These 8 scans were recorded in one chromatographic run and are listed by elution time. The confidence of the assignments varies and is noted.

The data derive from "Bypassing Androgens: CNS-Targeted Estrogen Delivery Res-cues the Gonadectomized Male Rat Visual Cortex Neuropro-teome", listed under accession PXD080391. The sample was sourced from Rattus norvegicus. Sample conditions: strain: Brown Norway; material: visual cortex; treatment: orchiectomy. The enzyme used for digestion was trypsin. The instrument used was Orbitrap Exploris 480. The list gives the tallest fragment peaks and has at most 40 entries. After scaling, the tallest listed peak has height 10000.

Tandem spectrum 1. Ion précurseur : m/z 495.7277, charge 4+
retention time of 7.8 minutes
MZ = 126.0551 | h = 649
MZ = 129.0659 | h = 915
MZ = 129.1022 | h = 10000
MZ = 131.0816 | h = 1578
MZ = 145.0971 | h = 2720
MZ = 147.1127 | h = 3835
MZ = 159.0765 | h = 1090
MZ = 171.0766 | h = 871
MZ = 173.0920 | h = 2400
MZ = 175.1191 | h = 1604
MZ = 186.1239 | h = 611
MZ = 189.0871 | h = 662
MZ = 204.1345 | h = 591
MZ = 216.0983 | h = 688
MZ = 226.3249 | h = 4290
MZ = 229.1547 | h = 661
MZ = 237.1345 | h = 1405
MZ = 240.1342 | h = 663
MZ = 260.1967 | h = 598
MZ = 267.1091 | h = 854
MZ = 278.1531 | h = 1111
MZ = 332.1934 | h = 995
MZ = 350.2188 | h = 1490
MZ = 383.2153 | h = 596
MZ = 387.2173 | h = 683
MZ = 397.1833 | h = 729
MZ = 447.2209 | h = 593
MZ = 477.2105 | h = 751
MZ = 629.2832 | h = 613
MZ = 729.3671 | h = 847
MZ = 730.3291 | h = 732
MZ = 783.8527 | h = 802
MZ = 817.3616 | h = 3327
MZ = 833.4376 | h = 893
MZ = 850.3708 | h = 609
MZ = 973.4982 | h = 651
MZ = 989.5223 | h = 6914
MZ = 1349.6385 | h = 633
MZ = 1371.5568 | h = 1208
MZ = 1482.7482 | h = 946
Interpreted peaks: [(129.1022, "y1-18"), (147.1127, "y1"), (332.1934, "y3"), (397.1833, "b5-18"), (216.0983, "b2"), (1349.6385, "y13"), (447.2209, "y4")]
Best candidate: QSAGATN(deam)GKDKTSGDNDGQK (0.70) or QSAGATNGKDKTSGDN(deam)DGQK (0.15)
Source protein: Calmodulin regulator protein PCP4 (Pcp4, P63055)
Protein's organism: Rattus norvegicus

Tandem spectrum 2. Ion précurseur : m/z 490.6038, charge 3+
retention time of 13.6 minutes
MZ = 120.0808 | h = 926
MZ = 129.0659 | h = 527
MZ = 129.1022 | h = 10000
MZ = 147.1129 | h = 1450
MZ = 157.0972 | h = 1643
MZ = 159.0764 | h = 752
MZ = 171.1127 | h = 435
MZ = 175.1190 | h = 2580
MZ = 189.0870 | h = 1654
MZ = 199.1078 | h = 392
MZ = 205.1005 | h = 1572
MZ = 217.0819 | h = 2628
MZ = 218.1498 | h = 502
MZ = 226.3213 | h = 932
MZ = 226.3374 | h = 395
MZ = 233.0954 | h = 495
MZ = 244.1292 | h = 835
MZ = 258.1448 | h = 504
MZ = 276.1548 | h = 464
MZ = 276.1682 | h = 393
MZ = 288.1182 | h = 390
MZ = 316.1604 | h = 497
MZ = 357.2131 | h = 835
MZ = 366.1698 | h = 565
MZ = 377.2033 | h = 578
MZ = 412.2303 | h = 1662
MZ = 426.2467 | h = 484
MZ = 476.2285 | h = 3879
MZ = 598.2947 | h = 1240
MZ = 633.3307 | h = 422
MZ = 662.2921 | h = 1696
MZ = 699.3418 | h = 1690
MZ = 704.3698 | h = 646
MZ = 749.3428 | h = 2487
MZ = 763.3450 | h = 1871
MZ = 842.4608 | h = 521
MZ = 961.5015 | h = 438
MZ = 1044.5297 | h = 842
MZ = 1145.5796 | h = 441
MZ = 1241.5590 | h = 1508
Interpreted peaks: [(129.1022, "y1-18"), (147.1129, "y1"), (1044.5297, "y10"), (218.1498, "y2"), (1145.5796, "y11")]
Best candidate: VKPTSDKN(deam)QGPVAK (0.65) or VKPTSDKNQ(deam)GPVAK (0.20)
Positional isomers that this scan does not fully resolve.
Source protein: Microtubule-associated protein 6 (Map6, Q63560)
Protein's organism: Rattus norvegicus

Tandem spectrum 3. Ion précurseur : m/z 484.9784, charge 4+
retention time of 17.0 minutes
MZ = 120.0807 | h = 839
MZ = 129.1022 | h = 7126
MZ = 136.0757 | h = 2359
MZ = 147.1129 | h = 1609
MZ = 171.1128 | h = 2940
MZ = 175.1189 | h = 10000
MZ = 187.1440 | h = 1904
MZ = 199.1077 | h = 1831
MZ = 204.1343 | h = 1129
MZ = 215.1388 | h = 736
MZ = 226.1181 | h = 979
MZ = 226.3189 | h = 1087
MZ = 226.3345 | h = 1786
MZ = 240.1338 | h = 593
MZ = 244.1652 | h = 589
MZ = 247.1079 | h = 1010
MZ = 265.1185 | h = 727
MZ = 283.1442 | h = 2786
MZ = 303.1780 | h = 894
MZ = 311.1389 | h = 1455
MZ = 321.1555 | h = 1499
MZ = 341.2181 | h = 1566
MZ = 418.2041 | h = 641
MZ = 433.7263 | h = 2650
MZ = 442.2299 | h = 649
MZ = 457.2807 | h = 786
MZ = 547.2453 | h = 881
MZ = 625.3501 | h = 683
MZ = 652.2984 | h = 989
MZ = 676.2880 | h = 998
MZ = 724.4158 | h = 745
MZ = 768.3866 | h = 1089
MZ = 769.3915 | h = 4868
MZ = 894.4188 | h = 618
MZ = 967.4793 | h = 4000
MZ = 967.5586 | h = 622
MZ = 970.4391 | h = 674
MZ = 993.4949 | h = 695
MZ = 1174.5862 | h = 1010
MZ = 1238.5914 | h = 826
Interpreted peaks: [(129.1022, "y1-18"), (147.1129, "y1"), (652.2984, "y5"), (993.4949, "y8"), (894.4188, "y7")]
Best candidate: TNKN(deam)GGNQEVEIAHC(cam)HK (0.50) or TN(deam)KNGGNQEVEIAHC(cam)HK (0.15) or TNKNGGN(deam)QEVEIAHC(cam)HK (0.10)

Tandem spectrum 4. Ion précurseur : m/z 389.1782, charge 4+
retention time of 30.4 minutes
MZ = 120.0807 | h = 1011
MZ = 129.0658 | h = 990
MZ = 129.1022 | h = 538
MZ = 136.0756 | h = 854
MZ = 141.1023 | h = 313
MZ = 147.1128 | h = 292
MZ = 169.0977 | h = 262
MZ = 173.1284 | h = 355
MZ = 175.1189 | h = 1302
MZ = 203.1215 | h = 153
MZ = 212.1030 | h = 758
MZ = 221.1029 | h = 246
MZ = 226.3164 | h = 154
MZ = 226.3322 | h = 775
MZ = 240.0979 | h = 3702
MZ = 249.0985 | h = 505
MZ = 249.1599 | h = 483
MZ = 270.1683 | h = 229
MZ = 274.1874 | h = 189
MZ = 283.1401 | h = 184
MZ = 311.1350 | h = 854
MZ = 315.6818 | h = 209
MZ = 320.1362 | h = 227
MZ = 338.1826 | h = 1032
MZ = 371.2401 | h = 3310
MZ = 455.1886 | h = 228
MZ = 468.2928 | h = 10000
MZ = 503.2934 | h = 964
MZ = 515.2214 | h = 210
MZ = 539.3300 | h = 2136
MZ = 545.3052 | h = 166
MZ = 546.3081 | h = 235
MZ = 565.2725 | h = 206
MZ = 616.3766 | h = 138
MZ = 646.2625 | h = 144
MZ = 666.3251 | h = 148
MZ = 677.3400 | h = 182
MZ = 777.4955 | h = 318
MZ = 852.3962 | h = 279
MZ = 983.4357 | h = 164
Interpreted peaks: [(175.1189, "y1"), (338.1826, "y2"), (120.0807, "immonium F"), (136.0756, "immonium Y"), (249.0985, "b2-17"), (852.3962, "y7"), (320.1362, "b3-17"), (983.4357, "y8")]
Best candidate: QHAFSMARN(deam)GDYR (0.65)

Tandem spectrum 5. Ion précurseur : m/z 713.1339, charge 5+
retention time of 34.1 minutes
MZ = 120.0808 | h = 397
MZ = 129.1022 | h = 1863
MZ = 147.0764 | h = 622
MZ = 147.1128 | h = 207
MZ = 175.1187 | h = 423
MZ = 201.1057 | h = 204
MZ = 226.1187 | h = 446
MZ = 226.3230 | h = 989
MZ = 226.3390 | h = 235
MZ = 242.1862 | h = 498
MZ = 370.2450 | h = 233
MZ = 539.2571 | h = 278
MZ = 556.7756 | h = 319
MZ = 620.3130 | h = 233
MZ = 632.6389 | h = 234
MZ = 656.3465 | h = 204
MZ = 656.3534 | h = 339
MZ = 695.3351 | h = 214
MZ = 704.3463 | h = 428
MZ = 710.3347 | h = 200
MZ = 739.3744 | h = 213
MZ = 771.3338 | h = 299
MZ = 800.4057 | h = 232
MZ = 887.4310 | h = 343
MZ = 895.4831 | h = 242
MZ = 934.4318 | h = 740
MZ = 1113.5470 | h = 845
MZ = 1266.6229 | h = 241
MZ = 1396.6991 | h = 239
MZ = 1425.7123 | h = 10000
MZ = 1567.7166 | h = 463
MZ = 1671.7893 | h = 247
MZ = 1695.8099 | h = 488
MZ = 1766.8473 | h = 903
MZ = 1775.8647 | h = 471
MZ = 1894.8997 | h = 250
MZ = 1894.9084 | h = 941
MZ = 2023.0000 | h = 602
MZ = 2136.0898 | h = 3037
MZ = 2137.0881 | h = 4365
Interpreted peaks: [(1766.8473, "b16-18"), (147.0764, "y1"), (1567.7166, "b14-17"), (120.0808, "immonium F"), (771.3338, "y8"), (1671.7893, "b15"), (895.4831, "b8"), (1266.6229, "b11"), (201.1057, "a2")]
Best candidate: MPPRKDAVQQDGFNSLNTAHTTENHGTGNHSAQ selected as M+1 (0.55)

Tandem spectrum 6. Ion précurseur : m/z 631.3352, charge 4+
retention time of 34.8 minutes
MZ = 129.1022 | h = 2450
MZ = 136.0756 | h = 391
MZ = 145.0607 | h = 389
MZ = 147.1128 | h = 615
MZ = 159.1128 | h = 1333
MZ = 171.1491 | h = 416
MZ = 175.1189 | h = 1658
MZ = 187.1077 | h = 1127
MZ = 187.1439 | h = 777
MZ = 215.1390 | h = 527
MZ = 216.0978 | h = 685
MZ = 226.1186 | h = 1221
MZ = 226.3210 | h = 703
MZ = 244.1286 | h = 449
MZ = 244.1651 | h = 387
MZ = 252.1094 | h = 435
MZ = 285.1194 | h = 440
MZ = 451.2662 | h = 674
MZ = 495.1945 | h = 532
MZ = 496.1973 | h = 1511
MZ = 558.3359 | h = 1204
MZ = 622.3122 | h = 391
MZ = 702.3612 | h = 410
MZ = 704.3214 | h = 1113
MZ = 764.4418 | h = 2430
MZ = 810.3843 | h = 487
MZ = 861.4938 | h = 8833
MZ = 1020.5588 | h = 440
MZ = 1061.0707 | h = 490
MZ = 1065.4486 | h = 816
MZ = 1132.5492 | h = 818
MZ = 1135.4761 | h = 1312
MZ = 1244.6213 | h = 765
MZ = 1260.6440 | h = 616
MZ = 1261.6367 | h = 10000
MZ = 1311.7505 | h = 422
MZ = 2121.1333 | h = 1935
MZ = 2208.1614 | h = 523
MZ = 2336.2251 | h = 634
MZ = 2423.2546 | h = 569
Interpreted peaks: [(861.4938, "y9"), (764.4418, "y8"), (2121.1333, "y21"), (175.1189, "y1"), (159.1128, "a2"), (226.1186, "b3-18"), (187.1077, "b2"), (216.0978, "internal SGA"), (451.2662, "internal PPQK"), (2336.2251, "y24"), (2423.2546, "y25"), (2208.1614, "y22"), (1061.0707, "y21^2+"), (244.1286, "b3"), (1311.7505, "y13"), (145.0607, "internal SG")]
Best candidate: VSGASPGGQQRQ(deam)GPPQKPPGPAGPIR (0.30) or VSGASPGGQ(deam)QRQGPPQKPPGPAGPIR (0.25) or VSGASPGGQQ(deam)RQGPPQKPPGPAGPIR (0.25)
Positional isomers that this scan does not fully resolve.

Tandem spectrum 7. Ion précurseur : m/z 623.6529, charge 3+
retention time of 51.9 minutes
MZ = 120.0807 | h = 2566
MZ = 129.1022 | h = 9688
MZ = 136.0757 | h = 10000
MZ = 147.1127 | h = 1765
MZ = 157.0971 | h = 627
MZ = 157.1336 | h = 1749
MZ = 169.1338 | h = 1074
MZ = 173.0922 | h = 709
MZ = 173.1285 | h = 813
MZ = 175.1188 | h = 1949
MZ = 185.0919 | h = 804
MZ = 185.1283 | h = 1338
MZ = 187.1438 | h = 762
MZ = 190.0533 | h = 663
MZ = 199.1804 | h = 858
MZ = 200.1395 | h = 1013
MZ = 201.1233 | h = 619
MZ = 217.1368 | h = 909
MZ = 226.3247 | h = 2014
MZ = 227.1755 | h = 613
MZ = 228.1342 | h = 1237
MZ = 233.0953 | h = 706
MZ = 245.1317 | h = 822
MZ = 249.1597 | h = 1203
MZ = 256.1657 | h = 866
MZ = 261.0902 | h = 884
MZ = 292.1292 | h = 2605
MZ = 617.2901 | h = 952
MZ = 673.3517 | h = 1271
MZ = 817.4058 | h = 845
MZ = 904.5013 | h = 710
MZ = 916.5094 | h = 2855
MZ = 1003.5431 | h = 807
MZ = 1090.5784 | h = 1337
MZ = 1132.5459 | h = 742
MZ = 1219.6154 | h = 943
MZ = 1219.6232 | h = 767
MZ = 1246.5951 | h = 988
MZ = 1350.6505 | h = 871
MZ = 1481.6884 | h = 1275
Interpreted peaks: [(136.0757, "immonium Y"), (129.1022, "y1-18"), (916.5094, "y8"), (292.1292, "b3"), (147.1127, "y1"), (1090.5784, "y10"), (1219.6154, "y11"), (1350.6505, "y12"), (1003.5431, "y9")]
Best candidate: GAYLLMESSPSQDKTLK selected as M+1 (0.90)
PTMs: none
Bond coverage: 7 of 16
Source protein: Monoglyceride lipase (Mgll, Q8R431)
Protein's organism: Rattus norvegicus

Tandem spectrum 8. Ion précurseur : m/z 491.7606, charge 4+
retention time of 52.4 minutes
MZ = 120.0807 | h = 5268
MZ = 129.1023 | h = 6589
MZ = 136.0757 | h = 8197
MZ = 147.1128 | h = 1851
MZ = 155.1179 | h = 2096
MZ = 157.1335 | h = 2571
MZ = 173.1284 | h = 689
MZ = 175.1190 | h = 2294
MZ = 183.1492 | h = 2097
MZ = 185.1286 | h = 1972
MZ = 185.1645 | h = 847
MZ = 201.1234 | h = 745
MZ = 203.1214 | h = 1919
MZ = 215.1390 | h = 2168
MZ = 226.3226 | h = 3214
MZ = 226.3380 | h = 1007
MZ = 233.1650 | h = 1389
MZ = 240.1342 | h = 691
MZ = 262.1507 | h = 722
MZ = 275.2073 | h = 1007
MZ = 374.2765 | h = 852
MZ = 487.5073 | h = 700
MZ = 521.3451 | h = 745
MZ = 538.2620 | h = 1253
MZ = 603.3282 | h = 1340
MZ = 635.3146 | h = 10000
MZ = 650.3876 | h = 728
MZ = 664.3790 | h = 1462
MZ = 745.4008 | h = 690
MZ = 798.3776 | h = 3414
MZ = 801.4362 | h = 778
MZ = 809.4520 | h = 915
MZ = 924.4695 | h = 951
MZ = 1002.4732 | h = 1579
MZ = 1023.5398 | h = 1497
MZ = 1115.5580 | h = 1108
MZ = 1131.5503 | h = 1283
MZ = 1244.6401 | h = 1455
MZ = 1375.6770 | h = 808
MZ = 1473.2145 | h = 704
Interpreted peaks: [(136.0757, "immonium Y"), (120.0807, "immonium F"), (175.1190, "y1"), (1023.5398, "y8"), (924.4695, "y7"), (809.4520, "y6"), (801.4362, "y13^2+"), (487.5073, "parent-17^4+")]
Best candidate: NTFHKDVVVDLVCYRR (0.80)